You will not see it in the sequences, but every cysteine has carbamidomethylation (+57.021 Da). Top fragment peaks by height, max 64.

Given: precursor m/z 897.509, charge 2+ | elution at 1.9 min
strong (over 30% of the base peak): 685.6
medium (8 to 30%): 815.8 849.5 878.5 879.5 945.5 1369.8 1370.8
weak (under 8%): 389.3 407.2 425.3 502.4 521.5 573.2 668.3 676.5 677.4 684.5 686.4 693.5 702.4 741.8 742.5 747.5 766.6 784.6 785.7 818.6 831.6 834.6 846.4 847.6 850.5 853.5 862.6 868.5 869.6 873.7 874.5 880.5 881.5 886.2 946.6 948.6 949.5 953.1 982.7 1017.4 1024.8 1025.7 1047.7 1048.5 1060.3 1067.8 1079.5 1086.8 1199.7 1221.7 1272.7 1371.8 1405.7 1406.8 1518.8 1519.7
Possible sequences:
1. [Gln->pyro-Glu]-QLSLPPQVVFEAILTR, probability 0.99
Elemental formula: C84H136N20O23
Explained intensity: 66%
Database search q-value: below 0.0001
Precursor neutral mass: 1793.003 Da
Order taken from the database: Q1-L4, P6-Q7, A12-I13, T15-R16
Assigned peaks: 389.3 y3 | 573.2 y5 | 702.4 y6 | 849.5 y7 | 948.6 y8 | 1047.7 y9 | 1272.7 y11 | 1369.8 y12 | 685.6 y12++ | 425.3 b4 | 747.5 b7 | 846.4 b8 | 945.5 b9 | 1221.7 b11 | 1405.7 b13 | 1518.8 b14 | 407.2 b4-H2O | 847.6 b8 13C | 850.5 y7 13C | 946.6 b9 13C | 949.5 y8 13C | 1048.5 y9 13C | 1370.8 y12 13C | 1406.8 b13 13C | 1519.7 b14 13C

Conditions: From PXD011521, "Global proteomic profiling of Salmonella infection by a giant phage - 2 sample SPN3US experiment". The protein sample was treated with trypsin for digestion. Instrument for these spectra: LTQ Orbitrap Velos. Fragments were measured at unit resolution, so match them within 0.5 m/z.